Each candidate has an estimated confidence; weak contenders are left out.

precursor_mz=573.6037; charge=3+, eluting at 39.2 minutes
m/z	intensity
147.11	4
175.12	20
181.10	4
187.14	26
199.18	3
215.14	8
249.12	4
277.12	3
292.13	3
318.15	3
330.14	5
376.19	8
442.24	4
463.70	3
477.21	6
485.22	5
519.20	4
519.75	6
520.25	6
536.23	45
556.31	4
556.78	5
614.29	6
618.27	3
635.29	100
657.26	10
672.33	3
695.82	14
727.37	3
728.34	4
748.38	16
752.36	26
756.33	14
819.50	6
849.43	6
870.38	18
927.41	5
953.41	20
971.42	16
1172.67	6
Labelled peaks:
175.12: y1
376.19: y3
536.23: y4
635.29: y5
318.15: y5²⁺
748.38: y6
849.43: y7
277.12: b2
485.22: b4
657.26: b6
756.33: b7
870.38: b8
971.42: b9
519.20: y4-NH3
618.27: y5-NH3
330.14: b3-H2O
953.41: b9-H2O
477.21: b9-H2O²⁺
249.12: a2
728.34: a7
187.14: internal-TI-CO
215.14: internal-TI
Possible sequences:
- FEAHGDVNTIVC(+57.02)NSR (0.99)
Formula: C71H111N23O25S
Mass error: +2.9 ppm
Explained intensity: 75%
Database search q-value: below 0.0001
Measured neutral mass: 1717.789 Da

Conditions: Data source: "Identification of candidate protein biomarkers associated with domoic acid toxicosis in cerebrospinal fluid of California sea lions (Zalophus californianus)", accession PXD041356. Source organism: Zalophus californianus. Proteomics of cerebrospinal fluid from stranded California sea lions to find candidate biomarkers of domoic acid toxicosis. Animals were grouped as acute toxicosis (n=8), chronic toxicosis (n=19) or no toxicosis (n=13), with 40 post-mortem CSF samples analysed label-free. Experimental condition: material: cerebrospinal fluid; setting: stranded animals in rehabilitation, collected post-mortem. The digesting enzyme was trypsin. The mass spectrometer was Orbitrap Fusion Lumos.